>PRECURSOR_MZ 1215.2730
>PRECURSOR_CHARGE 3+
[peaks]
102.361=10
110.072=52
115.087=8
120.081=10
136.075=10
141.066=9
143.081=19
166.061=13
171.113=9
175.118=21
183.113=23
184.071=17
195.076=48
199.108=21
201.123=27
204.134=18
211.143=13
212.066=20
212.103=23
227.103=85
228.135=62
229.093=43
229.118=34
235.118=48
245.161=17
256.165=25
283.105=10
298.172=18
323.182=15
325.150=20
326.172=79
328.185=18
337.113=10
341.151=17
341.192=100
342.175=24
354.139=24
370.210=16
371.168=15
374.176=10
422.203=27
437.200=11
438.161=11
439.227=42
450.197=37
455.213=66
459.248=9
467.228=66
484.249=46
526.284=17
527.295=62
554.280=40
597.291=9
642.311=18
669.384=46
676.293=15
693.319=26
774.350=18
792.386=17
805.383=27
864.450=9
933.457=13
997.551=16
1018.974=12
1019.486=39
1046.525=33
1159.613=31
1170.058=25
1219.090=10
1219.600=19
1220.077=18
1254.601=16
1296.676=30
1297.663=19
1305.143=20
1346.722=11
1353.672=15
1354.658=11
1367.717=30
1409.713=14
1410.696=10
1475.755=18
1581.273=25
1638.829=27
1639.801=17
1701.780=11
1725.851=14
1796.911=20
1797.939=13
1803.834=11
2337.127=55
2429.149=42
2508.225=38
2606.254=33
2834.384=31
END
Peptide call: AALNN[-17.0265]PEVEVVAVNDLTDANMLAHLLQYDSVHGK, 45%; AALNNPEVEVVAVN[-17.0265]DLTDANMLAHLLQYDSVHGK, 20%
Peak identities under the best match:
immonium H	110.072
a2	115.087
immonium Y	136.075
b2	143.081
y2	204.134
b3	256.165
y3-H2O	323.182
int LNN[-17.0265]	325.150
int PEV	326.172
int VEV	328.185
y3	341.192
b4	370.210
int LNN[-17.0265]P	422.203
int NN[-17.0265]PE	438.161
a5	439.227
b5-NH3	450.197
int PEVE	455.213
b5	467.228
y5	527.295
int PEVEV	554.280
y6	642.311
b7-NH3	676.293
b7	693.319
b8	792.386
y7	805.383
y8	933.457
y9	1046.525
y10	1159.613
y22-NH3²⁺	1219.090
y22-NH3²⁺ 13C	1219.600
y23-NH3²⁺	1254.601
y11	1296.676
y25-NH3²⁺	1353.672
y12	1367.717
y15	1725.851
y16	1796.911
y21-H2O	2337.127
y23-NH3	2508.225
y26-H2O	2834.384

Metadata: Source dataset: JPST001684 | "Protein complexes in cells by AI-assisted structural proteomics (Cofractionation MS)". The sample is from Bacillus subtilis subsp. subtilis str. 168. The sample was digested using trypsin. The instrument used was Q Exactive.